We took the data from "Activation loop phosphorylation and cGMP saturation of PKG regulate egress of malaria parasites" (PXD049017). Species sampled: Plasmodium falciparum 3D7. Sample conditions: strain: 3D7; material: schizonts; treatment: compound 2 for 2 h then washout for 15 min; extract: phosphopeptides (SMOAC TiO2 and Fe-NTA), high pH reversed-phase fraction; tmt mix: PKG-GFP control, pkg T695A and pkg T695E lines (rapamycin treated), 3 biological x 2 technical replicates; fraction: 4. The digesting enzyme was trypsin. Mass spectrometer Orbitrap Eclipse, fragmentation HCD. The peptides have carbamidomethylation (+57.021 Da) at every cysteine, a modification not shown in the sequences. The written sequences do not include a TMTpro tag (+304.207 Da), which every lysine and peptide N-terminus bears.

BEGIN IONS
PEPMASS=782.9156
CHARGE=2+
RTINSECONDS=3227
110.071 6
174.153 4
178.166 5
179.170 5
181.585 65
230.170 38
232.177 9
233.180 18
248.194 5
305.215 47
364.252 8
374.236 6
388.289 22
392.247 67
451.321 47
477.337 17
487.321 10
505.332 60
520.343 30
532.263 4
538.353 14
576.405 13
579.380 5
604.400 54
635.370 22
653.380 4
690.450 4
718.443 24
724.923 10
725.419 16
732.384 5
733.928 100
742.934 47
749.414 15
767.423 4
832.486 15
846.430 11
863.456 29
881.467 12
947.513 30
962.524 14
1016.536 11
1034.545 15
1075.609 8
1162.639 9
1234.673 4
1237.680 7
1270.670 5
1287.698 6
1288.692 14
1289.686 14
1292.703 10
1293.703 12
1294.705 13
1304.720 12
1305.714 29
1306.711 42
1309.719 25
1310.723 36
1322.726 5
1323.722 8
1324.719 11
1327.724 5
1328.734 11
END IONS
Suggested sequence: SLVNNDS[Phospho]K [0.99]
Mods: phosphorylation on S7 | Formula: C51[13C]14H112N13[15N]4O24P | Precursor mass error: +0.7 ppm | Bonds covered: 7 of 7 | Source protein: Putative amino acid transporter AAT1 (AAT1, C6KTD0) | Position in protein: 43-50 | Taxon: Plasmodium falciparum | Measured neutral mass: 1563.817 Da
Fragment annotation: 305.215 -> tag ion, 364.252 -> a1, 392.247 -> b1, 451.321 -> y1, 477.337 -> a2, 487.321 -> b2-H2O, 505.332 -> b2, 520.343 -> y2-H3PO4, 576.405 -> a3, 604.400 -> b3, 635.370 -> y3-H3PO4, 690.450 -> a4, 718.443 -> b4, 733.928 -> precursor-H3PO4^2, 749.414 -> y4-H3PO4, 832.486 -> b5, 863.456 -> y5-H3PO4, 947.513 -> b6, 962.524 -> y6-H3PO4, 1016.536 -> b7-H3PO4, 1075.609 -> y7-H3PO4